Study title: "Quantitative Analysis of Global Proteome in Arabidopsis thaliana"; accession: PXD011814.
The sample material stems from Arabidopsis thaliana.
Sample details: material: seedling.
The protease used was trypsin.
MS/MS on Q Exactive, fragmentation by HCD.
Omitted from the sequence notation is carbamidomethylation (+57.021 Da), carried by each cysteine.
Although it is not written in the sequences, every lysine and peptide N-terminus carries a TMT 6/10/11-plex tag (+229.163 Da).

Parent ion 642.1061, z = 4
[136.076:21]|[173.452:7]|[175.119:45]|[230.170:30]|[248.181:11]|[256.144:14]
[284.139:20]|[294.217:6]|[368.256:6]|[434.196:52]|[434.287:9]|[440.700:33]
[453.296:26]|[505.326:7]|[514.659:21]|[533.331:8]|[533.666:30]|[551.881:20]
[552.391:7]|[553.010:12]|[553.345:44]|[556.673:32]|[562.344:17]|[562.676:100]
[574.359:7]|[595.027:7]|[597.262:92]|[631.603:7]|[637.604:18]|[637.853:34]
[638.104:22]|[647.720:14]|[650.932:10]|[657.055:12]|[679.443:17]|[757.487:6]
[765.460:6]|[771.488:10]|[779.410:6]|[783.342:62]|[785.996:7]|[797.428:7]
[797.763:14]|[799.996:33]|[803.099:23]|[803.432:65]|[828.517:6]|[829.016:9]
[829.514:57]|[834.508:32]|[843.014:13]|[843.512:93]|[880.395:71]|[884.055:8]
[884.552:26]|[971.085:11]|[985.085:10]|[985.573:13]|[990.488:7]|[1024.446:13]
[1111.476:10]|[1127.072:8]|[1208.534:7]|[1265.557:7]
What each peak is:
562.676	b_11+++
843.512	b_11++
597.262	y_5
880.395	y_7
783.342	y_6
434.196	y_4
175.119	y_1
637.853	precursor-NH3++++
440.700	y_7++
799.996	b_10++
834.508	b_11-H2O++
533.666	b_10+++
230.170	cleaved tag
453.296	b_7+++
638.104	precursor-NH3++++ 13C
514.659	b_9+++
136.076	imm Y
284.139	internal-PW
551.881	b_4++
637.604	precursor-H2O++++
679.443	b_7++
797.763	b_17+++
256.144	internal-PW-CO
1024.446	y_9
657.055	b_13+++
985.085	b_13++
1111.476	y_10
771.488	b_9++
650.932	b_6++
434.287	b_6+++
595.027	b_12+++
1265.557	y_12
1208.534	y_11
294.217	b_1++
368.256	b_4+++
Putative peptide: KASKPTGPSGSPWYGSDR (prob. 99%)
Elemental formula: C106[13C]12H184N27[15N]3O33
Theoretical neutral mass: 2564.3956 Da
Bond coverage: 12 of 17
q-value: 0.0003
Precursor neutral mass: 2564.395 Da